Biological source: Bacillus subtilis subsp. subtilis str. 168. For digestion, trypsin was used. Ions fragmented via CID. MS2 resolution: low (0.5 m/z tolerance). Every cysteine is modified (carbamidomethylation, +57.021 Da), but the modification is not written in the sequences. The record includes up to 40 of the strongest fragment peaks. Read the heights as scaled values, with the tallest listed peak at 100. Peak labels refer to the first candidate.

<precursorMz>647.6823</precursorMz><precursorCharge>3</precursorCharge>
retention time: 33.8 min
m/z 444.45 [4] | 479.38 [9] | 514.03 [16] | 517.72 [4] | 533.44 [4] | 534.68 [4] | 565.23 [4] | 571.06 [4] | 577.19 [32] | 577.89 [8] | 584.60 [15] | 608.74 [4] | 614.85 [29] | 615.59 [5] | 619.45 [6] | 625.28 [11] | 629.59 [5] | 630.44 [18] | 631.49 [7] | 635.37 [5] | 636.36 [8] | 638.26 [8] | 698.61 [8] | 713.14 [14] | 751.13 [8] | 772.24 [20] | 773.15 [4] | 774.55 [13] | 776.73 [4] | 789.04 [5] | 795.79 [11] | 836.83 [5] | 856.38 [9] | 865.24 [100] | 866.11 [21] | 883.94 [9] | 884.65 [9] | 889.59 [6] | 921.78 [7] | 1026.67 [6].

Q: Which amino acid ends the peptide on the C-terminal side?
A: Arginine, symbol R.

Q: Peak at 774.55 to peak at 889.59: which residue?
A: Here the gap is 115.04, a match for aspartate (D) with its residue mass of 115.03.

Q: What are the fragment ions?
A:
514.03: y8++
577.19: y14+++
577.89: y9++
584.60: b10++
614.85: y15+++
698.61: y11++
772.24: y12++
774.55: y6
865.24: y14++
883.94: b15++
889.59: y7
921.78: y15++
1026.67: y8

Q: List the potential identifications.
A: VLGEFLKKHDQGLWDR
Posterior probability: 99%